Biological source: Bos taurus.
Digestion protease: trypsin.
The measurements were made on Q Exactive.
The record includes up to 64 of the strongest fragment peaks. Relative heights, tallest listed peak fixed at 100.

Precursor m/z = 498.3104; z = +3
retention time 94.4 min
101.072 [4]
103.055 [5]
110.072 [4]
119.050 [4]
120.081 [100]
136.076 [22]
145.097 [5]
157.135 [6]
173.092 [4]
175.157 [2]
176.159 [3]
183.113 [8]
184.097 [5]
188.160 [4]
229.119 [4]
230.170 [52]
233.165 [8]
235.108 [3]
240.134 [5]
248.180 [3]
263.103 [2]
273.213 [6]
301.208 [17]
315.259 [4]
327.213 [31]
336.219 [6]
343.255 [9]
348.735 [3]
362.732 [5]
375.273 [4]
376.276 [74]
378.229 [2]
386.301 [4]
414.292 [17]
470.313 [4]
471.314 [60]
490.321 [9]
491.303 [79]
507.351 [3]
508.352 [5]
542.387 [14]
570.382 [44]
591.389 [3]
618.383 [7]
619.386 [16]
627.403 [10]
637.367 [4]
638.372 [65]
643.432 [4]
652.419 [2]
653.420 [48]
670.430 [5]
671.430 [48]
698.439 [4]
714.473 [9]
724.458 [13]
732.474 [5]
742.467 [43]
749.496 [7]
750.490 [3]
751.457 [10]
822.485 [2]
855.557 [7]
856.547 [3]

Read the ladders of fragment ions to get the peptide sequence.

The precursor has m/z 498.3104 and charge 3+, which gives a neutral mass of 1491.909 Da.

y ladder from the C-terminus, baseline water + proton = 19.018:
y1 376.276: +357.258 = K(+229.16)
y2 491.303: +115.027 = D
y3 638.372: +147.069 = F
y4 751.457: +113.085 = L/I
From the last y ion up to MH+: 741.46 = an unread stretch

b-ion ladder, read starting at the N-terminus, from a single proton (1.007):
b1 301.208: +300.201 = A with the terminal +229.16
b2 414.292: +113.084 = L/I
b3 471.314: +57.022 = G
b4 570.382: +99.068 = V
b5 671.430: +101.048 = T
b6 742.467: +71.037 = A
b7 855.557: +113.090 = L/I
The whole peptide (MH+ - H2O) lies 619.35 above the last b ion, matching an unread stretch

Peptide matched to the spectrum: [+229.1629]-ALGVTALFDK[+229.1629], computed mass 1491.907 Da. Telling L from I takes more than these masses.

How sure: very high
Fragment assignments:
y1: 376.276
y2: 491.303
y3: 638.372
y4: 751.457
b1: 301.208
b2: 414.292
b3: 471.314
b4: 570.382
b5: 671.430
b6: 742.467
b7: 855.557
b5-H2O: 653.420
b6-H2O: 724.458
a1: 273.213
a2: 386.301
a4: 542.387
a5: 643.432
a6: 714.473
internal-TA-CO: 145.097
internal-TA: 173.092
internal-FD-CO: 235.108
internal-FD: 263.103
Imm-F: 120.081
tag ion: 230.170